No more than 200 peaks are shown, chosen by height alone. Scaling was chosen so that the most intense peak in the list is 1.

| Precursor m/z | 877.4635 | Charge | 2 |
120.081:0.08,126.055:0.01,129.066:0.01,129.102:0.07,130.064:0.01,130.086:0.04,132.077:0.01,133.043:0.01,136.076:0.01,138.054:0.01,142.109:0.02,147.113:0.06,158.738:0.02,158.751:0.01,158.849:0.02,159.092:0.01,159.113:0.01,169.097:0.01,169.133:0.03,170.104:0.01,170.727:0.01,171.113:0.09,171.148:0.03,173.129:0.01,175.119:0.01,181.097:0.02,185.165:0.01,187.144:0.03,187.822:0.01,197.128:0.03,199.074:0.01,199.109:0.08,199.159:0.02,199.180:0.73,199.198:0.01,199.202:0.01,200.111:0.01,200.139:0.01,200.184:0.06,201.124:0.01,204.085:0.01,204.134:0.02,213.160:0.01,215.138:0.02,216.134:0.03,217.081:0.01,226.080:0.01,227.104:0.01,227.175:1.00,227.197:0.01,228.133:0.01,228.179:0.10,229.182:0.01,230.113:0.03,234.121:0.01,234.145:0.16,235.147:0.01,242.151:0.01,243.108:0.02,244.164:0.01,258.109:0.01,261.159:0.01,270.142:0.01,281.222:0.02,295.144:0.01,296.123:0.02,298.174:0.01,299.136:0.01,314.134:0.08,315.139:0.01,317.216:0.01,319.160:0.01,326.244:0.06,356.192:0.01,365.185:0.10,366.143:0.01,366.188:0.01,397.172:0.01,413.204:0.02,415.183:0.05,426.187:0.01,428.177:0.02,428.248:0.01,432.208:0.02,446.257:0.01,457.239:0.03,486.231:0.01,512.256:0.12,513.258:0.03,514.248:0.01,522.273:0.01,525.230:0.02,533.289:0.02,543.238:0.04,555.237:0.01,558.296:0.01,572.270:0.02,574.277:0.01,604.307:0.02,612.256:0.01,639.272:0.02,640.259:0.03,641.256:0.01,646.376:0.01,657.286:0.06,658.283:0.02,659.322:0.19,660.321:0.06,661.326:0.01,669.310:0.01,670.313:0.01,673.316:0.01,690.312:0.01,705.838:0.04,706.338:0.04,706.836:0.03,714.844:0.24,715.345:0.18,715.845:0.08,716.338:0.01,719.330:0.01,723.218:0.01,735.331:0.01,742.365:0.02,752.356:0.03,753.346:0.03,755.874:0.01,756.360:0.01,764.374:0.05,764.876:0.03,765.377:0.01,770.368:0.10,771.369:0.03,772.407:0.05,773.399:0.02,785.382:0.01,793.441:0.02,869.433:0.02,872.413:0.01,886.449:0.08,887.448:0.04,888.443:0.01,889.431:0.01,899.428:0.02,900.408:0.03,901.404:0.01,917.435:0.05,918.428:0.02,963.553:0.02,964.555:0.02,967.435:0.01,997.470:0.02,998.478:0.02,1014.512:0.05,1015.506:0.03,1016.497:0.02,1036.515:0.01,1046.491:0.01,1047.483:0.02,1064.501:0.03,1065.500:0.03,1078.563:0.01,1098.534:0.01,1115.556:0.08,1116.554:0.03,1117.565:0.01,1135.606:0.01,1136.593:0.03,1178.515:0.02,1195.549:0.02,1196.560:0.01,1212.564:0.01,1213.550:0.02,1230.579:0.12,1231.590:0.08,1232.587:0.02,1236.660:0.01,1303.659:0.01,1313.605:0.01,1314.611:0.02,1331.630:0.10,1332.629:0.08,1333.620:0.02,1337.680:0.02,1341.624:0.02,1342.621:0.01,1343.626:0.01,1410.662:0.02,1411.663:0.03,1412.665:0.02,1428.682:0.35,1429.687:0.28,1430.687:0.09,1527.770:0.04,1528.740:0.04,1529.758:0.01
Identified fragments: y1 147.113 | y2 234.145 | y3 365.185 | y4 512.256 | y5 659.322 | y6 772.407 | y7 886.449 | y8 1014.512 | y9 1115.556 | y10 1230.579 | y11 1331.630 | y12 1428.682 | y12++ 714.844 | y13++ 764.374 | b2 227.175 | b3 326.244 | y1-H2O 129.102 | y1-NH3 130.086 | y2-H2O 216.134 | y9-NH3 1098.534 | y10-H2O 1212.564 | y10-NH3 1213.550 | y11-NH3 1314.611 | y12-H2O 1410.662 | y12-NH3 1411.663 | y12-H2O++ 705.838 | y12-NH3++ 706.338 | a2 199.180 | int(VP-CO) 169.133 | int(PT-CO) 171.113 | int(PT-H2O) 181.097 | int(IV-CO) 185.165 | int(VP) 197.128 | int(PT) 199.109 | int(NI-CO) 200.139 | int(IV) 213.160 | int(TD) 217.081 | int(NI) 228.133 | int(TQ) 230.113 | int(QN) 243.108 | int(IF) 261.159 | int(FF) 295.144 | int(PTD-H2O) 296.123 | int(VPT) 298.174 | int(PTD) 314.134 | int(QNI) 356.192 | int(VPTD) 413.204 | int(PTDT) 415.183 | int(FFM) 426.187 | int(TQNI) 457.239 | int(NIFF) 522.273 | int(PTDTQ) 543.238 | int(PTDTQN) 657.286 | F immonium 120.081 | b2 isotope 228.179 | b2 2nd isotope 229.182 | y2 isotope 235.147 | int(PTD) isotope 315.139 | y3 isotope 366.188 | y4 isotope 513.258 | y5 isotope 660.321 | y5 2nd isotope 661.326 | y12-NH3++ isotope 706.836 | y12++ isotope 715.345 | y12++ 2nd isotope 715.845 | y13++ isotope 764.876 | y13++ 2nd isotope 765.377 | y7 isotope 887.448 | y7 2nd isotope 888.443 | y9 isotope 1116.554 | y9 2nd isotope 1117.565 | y10 isotope 1231.590 | y10 2nd isotope 1232.587 | y11 isotope 1332.629 | y12-NH3 isotope 1412.665 | y12 isotope 1429.687 | y12 2nd isotope 1430.687
Call: IIVPTDTQNIFFMSK [very high, 99%]
PTMs: none
Elemental formula: C81H128N18O23S
Theoretical neutral mass: 1752.9120 Da
Backbone bonds with an ion: 13 of 14
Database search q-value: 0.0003
Organism: Homo sapiens
Precursor neutral mass: 1752.912 Da
Order not shown by the fragments: none

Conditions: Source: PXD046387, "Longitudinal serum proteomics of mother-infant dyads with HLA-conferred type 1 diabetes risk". Species sampled: Homo sapiens. Sample conditions: material: serum; clinical group: HLA-conferred type 1 diabetes risk; time: time of delivery. Digestion: trypsin. Setup: Q Exactive HF, HCD.